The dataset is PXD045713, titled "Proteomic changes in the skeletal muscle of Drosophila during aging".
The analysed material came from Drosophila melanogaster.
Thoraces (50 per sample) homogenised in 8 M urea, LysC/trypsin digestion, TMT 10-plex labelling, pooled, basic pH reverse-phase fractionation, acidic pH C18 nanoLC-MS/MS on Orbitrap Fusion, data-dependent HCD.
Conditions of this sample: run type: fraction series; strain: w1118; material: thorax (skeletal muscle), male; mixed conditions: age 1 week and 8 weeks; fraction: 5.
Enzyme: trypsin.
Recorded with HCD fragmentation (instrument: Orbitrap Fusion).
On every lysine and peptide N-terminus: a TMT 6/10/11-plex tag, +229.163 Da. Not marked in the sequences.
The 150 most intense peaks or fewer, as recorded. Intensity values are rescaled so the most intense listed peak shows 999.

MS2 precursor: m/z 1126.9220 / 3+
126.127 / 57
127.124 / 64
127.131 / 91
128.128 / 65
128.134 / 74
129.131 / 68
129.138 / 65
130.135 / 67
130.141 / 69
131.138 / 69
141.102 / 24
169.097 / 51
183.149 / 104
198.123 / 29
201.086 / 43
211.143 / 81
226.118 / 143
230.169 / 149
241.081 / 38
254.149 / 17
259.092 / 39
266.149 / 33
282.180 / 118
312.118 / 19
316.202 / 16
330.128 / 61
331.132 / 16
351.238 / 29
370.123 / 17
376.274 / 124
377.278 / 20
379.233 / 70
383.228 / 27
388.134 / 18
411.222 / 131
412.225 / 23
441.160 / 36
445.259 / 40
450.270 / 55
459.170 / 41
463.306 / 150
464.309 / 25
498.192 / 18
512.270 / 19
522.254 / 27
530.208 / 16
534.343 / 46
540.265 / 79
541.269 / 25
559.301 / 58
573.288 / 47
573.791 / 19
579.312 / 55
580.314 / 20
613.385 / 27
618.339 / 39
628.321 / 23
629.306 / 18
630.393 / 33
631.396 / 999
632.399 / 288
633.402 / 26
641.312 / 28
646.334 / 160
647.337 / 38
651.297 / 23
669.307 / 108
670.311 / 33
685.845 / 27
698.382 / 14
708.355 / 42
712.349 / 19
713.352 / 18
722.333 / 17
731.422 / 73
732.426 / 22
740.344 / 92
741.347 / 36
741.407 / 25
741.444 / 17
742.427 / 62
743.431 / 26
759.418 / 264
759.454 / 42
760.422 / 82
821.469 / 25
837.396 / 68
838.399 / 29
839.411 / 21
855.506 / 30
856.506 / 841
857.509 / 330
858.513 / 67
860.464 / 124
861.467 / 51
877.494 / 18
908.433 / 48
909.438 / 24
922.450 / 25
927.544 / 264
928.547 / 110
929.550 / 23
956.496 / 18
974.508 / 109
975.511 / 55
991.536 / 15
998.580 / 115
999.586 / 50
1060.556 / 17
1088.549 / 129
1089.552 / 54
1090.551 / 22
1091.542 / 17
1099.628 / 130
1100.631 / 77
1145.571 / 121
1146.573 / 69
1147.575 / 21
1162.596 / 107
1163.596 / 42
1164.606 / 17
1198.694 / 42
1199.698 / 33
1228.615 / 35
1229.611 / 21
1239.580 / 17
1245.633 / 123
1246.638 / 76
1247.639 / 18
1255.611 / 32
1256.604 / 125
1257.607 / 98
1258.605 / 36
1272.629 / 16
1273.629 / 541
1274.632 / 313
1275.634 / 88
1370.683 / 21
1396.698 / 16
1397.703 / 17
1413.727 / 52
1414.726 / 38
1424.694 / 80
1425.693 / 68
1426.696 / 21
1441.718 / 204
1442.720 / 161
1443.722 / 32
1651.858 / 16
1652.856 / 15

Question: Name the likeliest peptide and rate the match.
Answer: TNNSITNNGQPAPLAEEEAVTAAPQPASK, probability 0.99

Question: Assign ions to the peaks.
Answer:
reporter	126.127
reporter	127.124
reporter	127.131
reporter	128.128
reporter	128.134
reporter	129.131
reporter	129.138
reporter	130.135
reporter	130.141
reporter	131.138
internal-PA-CO	141.102
internal-PA	169.097
internal-PL-CO	183.149
internal-QP-CO	198.123
internal-AE	201.086
internal-PL	211.143
internal-QP	226.118
cleaved tag	230.169
internal-EE-H2O	241.081
internal-EE	259.092
internal-PAP	266.149
internal-APL	282.180
internal-AEE-H2O	312.118
y4^2	316.202
internal-AEE	330.128
internal-AEE isotope	331.132
internal-EEE-H2O	370.123
y1	376.274
y1 isotope	377.278
internal-PAPL	379.233
internal-EEE	388.134
internal-PLAE	411.222
internal-PLAE isotope	412.225
b2	445.259
internal-PAPLA	450.270
internal-AEEE	459.170
y2	463.306
y2 isotope	464.309
y3	534.343
internal-PLAEE	540.265
internal-PLAEE isotope	541.269
b3	559.301
internal-PAPLAE	579.312
internal-PAPLAE isotope	580.314
y4-H2O	613.385
a4	618.339
b4-H2O	628.321
b4-NH3	629.306
y4	631.396
y4 isotope	632.399
y4 2nd isotope	633.402
b4	646.334
b4 isotope	647.337
internal-PLAEEE	669.307
internal-PLAEEE isotope	670.311
a5	731.422
a5 isotope	732.426
b5-H2O	741.407
y5-H2O	741.444
y5-NH3	742.427
y5-NH3 isotope	743.431
b5	759.418
y5	759.454
b5 isotope	760.422
y6	856.506
y6 isotope	857.509
y6 2nd isotope	858.513
b6	860.464
b6 isotope	861.467
y7	927.544
y7 isotope	928.547
y7 2nd isotope	929.550
b7-H2O	956.496
b7	974.508
b7 isotope	975.511
y8	998.580
y8 isotope	999.586
a8	1060.556
b8	1088.549
b8 isotope	1089.552
b8 2nd isotope	1090.551
y9	1099.628
y9 isotope	1100.631
b9	1145.571
b9 isotope	1146.573
b9 2nd isotope	1147.575
y10	1198.694
y10 isotope	1199.698
a10	1245.633
a10 isotope	1246.638
a10 2nd isotope	1247.639
b10-H2O	1255.611
b10-NH3	1256.604
b10-NH3 isotope	1257.607
b10-NH3 2nd isotope	1258.605
b10	1273.629
b10 isotope	1274.632
b10 2nd isotope	1275.634
b11	1370.683
a12	1413.727
a12 isotope	1414.726
b12-NH3	1424.694
b12-NH3 isotope	1425.693
b12-NH3 2nd isotope	1426.696
b12	1441.718
b12 isotope	1442.720
b12 2nd isotope	1443.722
b14	1651.858
b14 isotope	1652.856

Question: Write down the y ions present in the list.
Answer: y1, y2, y3, y4, y5, y6, y7, y8, y9 and y10.

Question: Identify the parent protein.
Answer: Amun, isoform A (Amun, Q9VYV4), residues 402 to 430.

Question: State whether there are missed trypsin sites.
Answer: It has none.

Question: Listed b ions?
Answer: b2, b3, b4, b5, b6, b7, b8, b9, b10, b11, b12 and b14.